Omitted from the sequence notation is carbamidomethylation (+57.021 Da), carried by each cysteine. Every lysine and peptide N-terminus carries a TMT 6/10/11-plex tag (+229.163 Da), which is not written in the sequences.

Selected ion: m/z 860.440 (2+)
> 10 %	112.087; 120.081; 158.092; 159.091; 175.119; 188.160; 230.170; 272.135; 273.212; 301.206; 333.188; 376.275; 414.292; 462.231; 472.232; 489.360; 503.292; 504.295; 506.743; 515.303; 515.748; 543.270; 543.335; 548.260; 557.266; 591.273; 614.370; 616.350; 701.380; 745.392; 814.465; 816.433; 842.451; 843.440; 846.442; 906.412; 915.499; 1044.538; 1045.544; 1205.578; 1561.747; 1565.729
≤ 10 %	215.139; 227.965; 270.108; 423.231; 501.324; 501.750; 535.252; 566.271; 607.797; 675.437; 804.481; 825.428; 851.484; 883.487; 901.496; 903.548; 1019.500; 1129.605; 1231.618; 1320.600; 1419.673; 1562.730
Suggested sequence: AVDWISLDEETGR (99%)
Mods: only the fixed ones; Monoisotopic mass: 1718.8678 Da; Bonds covered: 10 of 12; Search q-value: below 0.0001; Observed mass: 1718.865 Da; Residues whose order the peaks leave open: L7-D8, T11-G12
Interpreted peaks: 230.17 = whole tag | 515.30 = b3 | 1205.58 = y10 | 301.21 = b1 | 591.27 = y5 | 175.12 = y1 | 273.21 = a1 | 701.38 = b4 | 158.09 = y1-NH3 | 333.19 = y3 | 159.09 = immonium W | 462.23 = y4 | 906.41 = y8 | 112.09 = immonium R-NH3 | 814.47 = b5 | 1019.50 = y9 | 1129.61 = b8 | 1320.60 = y11 | 901.50 = b6 | 883.49 = b6-H2O | 1419.67 = y12

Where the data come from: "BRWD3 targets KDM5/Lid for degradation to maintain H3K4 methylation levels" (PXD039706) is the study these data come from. The sample was prepared from Drosophila melanogaster. Protease used: trypsin. Data were collected with HCD fragmentation on Orbitrap Fusion.